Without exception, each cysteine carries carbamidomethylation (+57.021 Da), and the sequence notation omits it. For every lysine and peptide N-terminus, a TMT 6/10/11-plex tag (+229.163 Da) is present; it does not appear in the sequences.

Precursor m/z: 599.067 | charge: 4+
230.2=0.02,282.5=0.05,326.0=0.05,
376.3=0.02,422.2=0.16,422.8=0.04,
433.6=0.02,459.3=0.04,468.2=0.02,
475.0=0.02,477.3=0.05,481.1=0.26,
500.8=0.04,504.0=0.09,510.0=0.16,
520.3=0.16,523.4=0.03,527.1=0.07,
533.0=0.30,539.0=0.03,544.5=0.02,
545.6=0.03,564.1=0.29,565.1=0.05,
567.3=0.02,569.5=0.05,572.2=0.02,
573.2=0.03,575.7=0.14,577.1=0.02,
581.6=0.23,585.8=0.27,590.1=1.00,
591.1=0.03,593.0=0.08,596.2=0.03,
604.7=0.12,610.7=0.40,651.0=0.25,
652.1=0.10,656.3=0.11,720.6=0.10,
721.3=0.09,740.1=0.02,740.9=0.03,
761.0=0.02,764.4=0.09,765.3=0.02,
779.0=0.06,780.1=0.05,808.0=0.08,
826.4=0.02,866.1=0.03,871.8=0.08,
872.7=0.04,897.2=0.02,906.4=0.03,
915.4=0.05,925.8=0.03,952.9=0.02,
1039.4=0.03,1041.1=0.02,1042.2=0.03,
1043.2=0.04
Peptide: AQGKPVSGQESSQSPYER
Estimated probability: 90%
Modified residues: only the fixed ones | Chemical formula: C96[13C]8H167N27[15N]2O35 | Intensity explained: 35% | From protein: Protein transport protein Sec31A (Sec31a, Q3UPL0) | Location: 788-805 | Species: Mus musculus | Observed mass: 2392.239 Da | Residues whose order the peaks leave open: A1-K4, P5-V6, S7-Q9, P15-R18
Peak annotations:
230.2=0.02 (?),282.5=0.05 (?),326.0=0.05 (?),
376.3=0.02 (?),422.2=0.16 (b_4(2+)),422.8=0.04 (?),
433.6=0.02 (?),459.3=0.04 (?),468.2=0.02 (?),
475.0=0.02 (?),477.3=0.05 (?),481.1=0.26 (?),
500.8=0.04 (?),504.0=0.09 (?),510.0=0.16 (?),
520.3=0.16 (b_6(2+)),523.4=0.03 (?),527.1=0.07 (?),
533.0=0.30 (?),539.0=0.03 (?),544.5=0.02 (?),
545.6=0.03 (?),564.1=0.29 (y_4),565.1=0.05 (y_4 13C),
567.3=0.02 (?),569.5=0.05 (?),572.2=0.02 (?),
573.2=0.03 (?),575.7=0.14 (?),577.1=0.02 (?),
581.6=0.23 (?),585.8=0.27 (?),590.1=1.00 (?),
591.1=0.03 (?),593.0=0.08 (?),596.2=0.03 (?),
604.7=0.12 (?),610.7=0.40 (b_14(3+)),651.0=0.25 (y_5),
652.1=0.10 (y_5 13C),656.3=0.11 (b_9(2+)),720.6=0.10 (b_10(2+)),
721.3=0.09 (?),740.1=0.02 (?),740.9=0.03 (?),
761.0=0.02 (?),764.4=0.09 (b_11(2+)),765.3=0.02 (?),
779.0=0.06 (y_6),780.1=0.05 (?),808.0=0.08 (b_12(2+)),
826.4=0.02 (b_4-NH3),866.1=0.03 (y_7),871.8=0.08 (b_13(2+)),
872.7=0.04 (?),897.2=0.02 (?),906.4=0.03 (?),
915.4=0.05 (b_14(2+)),925.8=0.03 (?),952.9=0.02 (?),
1039.4=0.03 (b_6),1041.1=0.02 (?),1042.2=0.03 (?),
1043.2=0.04 (?)

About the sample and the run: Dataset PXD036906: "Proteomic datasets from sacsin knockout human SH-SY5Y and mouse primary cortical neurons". Species: Mus musculus. Protease for the digest: trypsin. Spectra were acquired by CID fragmentation. Expect fragment mass errors of up to 0.5 m/z.